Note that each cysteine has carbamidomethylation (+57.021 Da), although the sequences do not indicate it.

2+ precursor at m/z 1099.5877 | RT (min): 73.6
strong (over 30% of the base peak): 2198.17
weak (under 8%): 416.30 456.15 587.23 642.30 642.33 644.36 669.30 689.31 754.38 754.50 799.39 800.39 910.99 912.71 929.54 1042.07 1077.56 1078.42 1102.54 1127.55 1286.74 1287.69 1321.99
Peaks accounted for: y3+ = 416.30, b6+ = 587.23, y6+ = 754.50, b8+ = 799.39, y19++ = 1042.07, b11+ = 1127.55, prec+ = 2198.17
First choice: DGGIDEVLINTTTDPQLLKR (confidence 0.90)
PTMs: none | Elemental formula: C94H160N26O34 | Monoisotopic mass: 2197.1590 Da | Bonds covered: 6 of 19 | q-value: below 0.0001 | Protein's organism: Flavobacterium johnsoniae | Observed mass: 2197.161 Da

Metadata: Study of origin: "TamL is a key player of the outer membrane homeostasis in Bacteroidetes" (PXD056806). The sample analysed here came from Flavobacterium johnsoniae. Recorded for this sample: medium: CYE medium. Protease for the digest: trypsin. Acquisition instrument: timsTOF Pro.